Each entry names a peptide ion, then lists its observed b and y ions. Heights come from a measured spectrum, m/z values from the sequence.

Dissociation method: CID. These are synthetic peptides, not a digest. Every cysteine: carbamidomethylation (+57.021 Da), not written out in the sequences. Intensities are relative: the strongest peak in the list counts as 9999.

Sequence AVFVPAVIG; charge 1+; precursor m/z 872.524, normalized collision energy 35
m/z 318.181: 100 = b3
m/z 417.250: 500 = b4
m/z 456.282: 3100 = y5
m/z 514.302: 300 = b5
m/z 555.350: 300 = y6
m/z 585.340: 1400 = b6
m/z 684.408: 6000 = b7
m/z 702.419: 700 = y7
m/z 797.492: 9999 = b8

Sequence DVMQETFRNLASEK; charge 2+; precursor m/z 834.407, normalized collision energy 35
m/z 276.155: 500 = y2
m/z 346.143: 300 = b3
m/z 363.187: 2400 = y3
m/z 434.225: 1500 = y4
m/z 474.202: 400 = b4
m/z 504.234: 200 = b8++
m/z 533.288: 300 = y9++
m/z 547.309: 700 = y5
m/z 561.256: 600 = b9++
m/z 597.809: 300 = y10++
m/z 603.244: 900 = b5
m/z 617.798: 1100 = b10++
m/z 653.316: 1000 = b11++
m/z 661.352: 1999 = y6
m/z 696.832: 100 = b12++
m/z 704.292: 500 = b6
m/z 727.359: 5200 = y12++
m/z 761.354: 200 = b13++
m/z 776.893: 9999 = y13++
m/z 817.453: 2300 = y7
m/z 964.521: 1400 = y8
m/z 1007.461: 1600 = b8
m/z 1065.569: 3200 = y9
m/z 1121.504: 1600 = b9
m/z 1194.611: 1999 = y10
m/z 1234.589: 3200 = b10
m/z 1305.626: 7001 = b11
m/z 1322.670: 1100 = y11
m/z 1392.658: 2199 = b12
m/z 1453.710: 500 = y12
m/z 1521.700: 3501 = b13

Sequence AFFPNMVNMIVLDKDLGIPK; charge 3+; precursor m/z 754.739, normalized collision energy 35
m/z 219.113: 100 = b2
m/z 321.695: 400 = y6++
m/z 366.181: 400 = b3
m/z 527.355: 100 = y5
m/z 642.382: 100 = y6
m/z 728.416: 200 = y13++
m/z 777.950: 400 = y14++
m/z 843.470: 200 = y15++
m/z 900.492: 400 = y16++
m/z 949.018: 9999 = y17++
m/z 1022.552: 3000 = y18++

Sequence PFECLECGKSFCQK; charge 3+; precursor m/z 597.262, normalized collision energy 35
m/z 218.105: 200 = y3++
m/z 245.128: 1200 = b2
m/z 275.171: 100 = y2
m/z 374.171: 600 = b3
m/z 399.202: 100 = y6++
m/z 427.713: 100 = y7++
m/z 435.202: 400 = y3
m/z 507.728: 2400 = y8++
m/z 534.202: 600 = b4
m/z 561.241: 300 = b9++
m/z 572.250: 800 = y9++
m/z 582.270: 400 = y4
m/z 628.792: 800 = y10++
m/z 647.286: 400 = b5
m/z 669.302: 1600 = y5
m/z 708.807: 4799 = y11++
m/z 758.307: 300 = b12++
m/z 773.328: 9999 = y12++
m/z 776.328: 1000 = b6
m/z 797.397: 200 = y6
m/z 822.336: 200 = b13++
m/z 846.863: 9198 = y13++
m/z 854.419: 500 = y7
m/z 936.359: 300 = b7
m/z 993.380: 300 = b8
m/z 1014.450: 500 = y8
m/z 1121.475: 200 = b9
m/z 1143.492: 200 = y9

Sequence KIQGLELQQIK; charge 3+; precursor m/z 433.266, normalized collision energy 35
m/z 147.113: 1800 = y1
m/z 242.186: 700 = b2
m/z 258.661: 500 = y4++
m/z 260.197: 1300 = y2
m/z 270.679: 2199 = b5++
m/z 315.203: 5898 = y5++
m/z 335.200: 2900 = b6++
m/z 370.245: 3200 = b3
m/z 379.724: 2600 = y6++
m/z 388.255: 3300 = y3
m/z 391.742: 5800 = b7++
m/z 427.266: 2600 = b4
m/z 455.771: 1999 = b8++
m/z 464.777: 2099 = y8++
m/z 516.314: 9999 = y4
m/z 519.801: 2400 = b9++
m/z 528.806: 400 = y9++
m/z 540.350: 5200 = b5
m/z 576.343: 7997 = b10++
m/z 585.348: 200 = y10++
m/z 629.398: 6801 = y5
m/z 669.393: 6601 = b6
m/z 758.441: 2400 = y6
m/z 782.477: 700 = b7
m/z 910.536: 100 = b8
m/z 1038.594: 100 = b9

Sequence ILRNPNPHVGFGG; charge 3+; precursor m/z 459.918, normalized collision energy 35
m/z 133.061: 500 = y2
m/z 227.175: 600 = b2
m/z 280.129: 600 = y3
m/z 297.690: 1000 = b5++
m/z 335.669: 1200 = y7++
m/z 337.151: 200 = y4
m/z 354.711: 9799 = b6++
m/z 383.277: 200 = b3
m/z 392.690: 100 = y8++
m/z 403.238: 300 = b7++
m/z 436.219: 600 = y5
m/z 441.217: 5000 = y9++
m/z 471.767: 600 = b8++
m/z 497.319: 3701 = b4
m/z 498.238: 1200 = y10++
m/z 521.301: 1000 = b9++
m/z 549.812: 1300 = b10++
m/z 573.278: 100 = y6
m/z 576.289: 5600 = y11++
m/z 623.346: 6699 = b11++
m/z 632.831: 2800 = y12++
m/z 651.857: 9901 = b12++
m/z 670.331: 9999 = y7
m/z 708.415: 700 = b6

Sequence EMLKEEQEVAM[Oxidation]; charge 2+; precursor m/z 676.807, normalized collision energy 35
m/z 237.090: 4399 = y2
m/z 261.090: 300 = b2
m/z 336.159: 1300 = y3
m/z 374.174: 400 = b3
m/z 465.201: 1600 = y4
m/z 490.224: 100 = y8++
m/z 502.269: 400 = b4
m/z 509.232: 400 = b8++
m/z 546.766: 200 = y9++
m/z 558.766: 900 = b9++
m/z 593.260: 1800 = y5
m/z 594.284: 1899 = b10++
m/z 612.286: 2400 = y10++
m/z 631.312: 600 = b5
m/z 722.303: 400 = y6
m/z 760.355: 1400 = b6
m/z 851.345: 1300 = y7
m/z 888.413: 2300 = b7
m/z 979.440: 1100 = y8
m/z 1017.456: 2600 = b8
m/z 1092.524: 700 = y9
m/z 1116.524: 9999 = b9
m/z 1187.561: 6699 = b10

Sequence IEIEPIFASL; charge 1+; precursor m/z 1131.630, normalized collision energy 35
m/z 356.218: 100 = b3
m/z 437.239: 300 = y4
m/z 485.261: 500 = b4
m/z 582.313: 800 = b5
m/z 647.376: 9999 = y6
m/z 695.397: 2500 = b6
m/z 776.419: 1500 = y7
m/z 842.466: 4899 = b7
m/z 889.503: 1500 = y8
m/z 913.503: 9501 = b8
m/z 1000.535: 5600 = b9
m/z 1018.546: 400 = y9

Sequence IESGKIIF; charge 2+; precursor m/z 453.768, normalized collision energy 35
m/z 166.086: 1700 = y1
m/z 243.134: 4599 = b2
m/z 279.170: 300 = y2
m/z 330.166: 300 = b3
m/z 371.229: 800 = b7++
m/z 392.254: 200 = y3
m/z 397.226: 100 = y7++
m/z 515.282: 100 = b5
m/z 577.371: 500 = y5
m/z 628.366: 500 = b6
m/z 664.403: 9999 = y6
m/z 741.451: 2700 = b7
m/z 793.445: 700 = y7